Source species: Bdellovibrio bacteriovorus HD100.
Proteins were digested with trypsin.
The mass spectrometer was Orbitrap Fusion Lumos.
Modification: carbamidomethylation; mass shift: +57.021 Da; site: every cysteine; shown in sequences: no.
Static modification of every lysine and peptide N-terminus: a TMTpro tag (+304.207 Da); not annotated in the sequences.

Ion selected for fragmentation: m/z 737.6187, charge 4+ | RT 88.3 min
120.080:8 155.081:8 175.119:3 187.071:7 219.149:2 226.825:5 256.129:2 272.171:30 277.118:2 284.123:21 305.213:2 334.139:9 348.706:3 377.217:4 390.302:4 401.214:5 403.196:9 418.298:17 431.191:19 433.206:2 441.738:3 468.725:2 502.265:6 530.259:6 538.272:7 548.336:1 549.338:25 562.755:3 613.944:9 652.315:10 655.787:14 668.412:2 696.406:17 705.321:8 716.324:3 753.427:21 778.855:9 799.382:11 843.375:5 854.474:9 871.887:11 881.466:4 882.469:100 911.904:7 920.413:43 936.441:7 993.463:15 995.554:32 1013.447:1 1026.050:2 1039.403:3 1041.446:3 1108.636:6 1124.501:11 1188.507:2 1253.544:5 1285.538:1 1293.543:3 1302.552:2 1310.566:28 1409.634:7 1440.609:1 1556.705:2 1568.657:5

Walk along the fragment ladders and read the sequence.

Neutral precursor mass: 2946.446 Da, from m/z 737.6187 at charge 4+.

y series, read from the C-terminus, beginning at water plus a proton (19.018):
y1 175.119: +156.101 = R
y2 272.171: +97.052 = P
y3 401.214: +129.043 = E
y4 538.272: +137.058 = H
y5 652.315: +114.043 = N
y6 799.382: +147.067 = F
y7 936.441: +137.059 = H
y8 993.463: +57.022 = G
y9 1124.501: +131.038 = M
y10 1253.544: +129.043 = E
y11 1310.566: +57.022 = G
y12 1409.634: +99.068 = V
y13 1556.705: +147.071 = F
Mass difference, last y ion to MH+: 1390.75 = a gap of unknown composition

b series, N-terminal residue first, counted from a proton (1.007):
b1 418.298: +417.291 = L/I with the terminal +304.21
b2 549.338: +131.040 = M
b3 696.406: +147.068 = F
b4 753.427: +57.021 = G
b5 882.469: +129.042 = E
b6 995.554: +113.085 = L/I
b7 1108.636: +113.082 = L/I

b 1108.636 plus y 1556.705 differs from the neutral mass plus two protons by 283.12 = possibly P + W

From these steps alone: LMFGELL<283.12>FVGEMGHFNHEPR. L = Leu or Ile.

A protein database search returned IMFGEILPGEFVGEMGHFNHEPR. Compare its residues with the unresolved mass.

PGE accounts for the 283.12 gap (calc. 283.117).
Its calculated mass is 2946.448 Da, and the precursor gives 2946.446.

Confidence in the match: confident, 99%
Assignments: 882.47: b5 | 920.41: y16++ | 995.55: b6 | 272.17: y2 | 1310.57: y11 | 549.34: b2 | 753.43: b4 | 284.12: internal-PGE | 431.19: internal-PGEF | 418.30: b1 | 696.41: b3 | 993.46: y8 | 655.79: y11++ | 1124.50: y9 | 871.89: y15++ | 799.38: y6 | 652.32: y5 | 854.47: a5 | 334.14: internal-FGE | 778.86: y13++ | 613.94: y16+++ | 705.32: y12++ | 120.08: Imm-F | 155.08: internal-PG | 911.90: y16-NH3++ | 1409.63: y12 | 936.44: y7 | 187.07: internal-GE | 538.27: y4 | 1108.64: b7 | 530.26: internal-PGEFV | 401.21: y3 | 1253.54: y10 | 843.38: y14++ | 390.30: a1 | 562.76: y9++ | 175.12: y1 | 1293.54: y11-NH3 | 277.12: internal-EF | 1556.71: y13 | 668.41: a3 | 468.73: y7++ | 433.21: internal-GEFV | 305.21: whole tag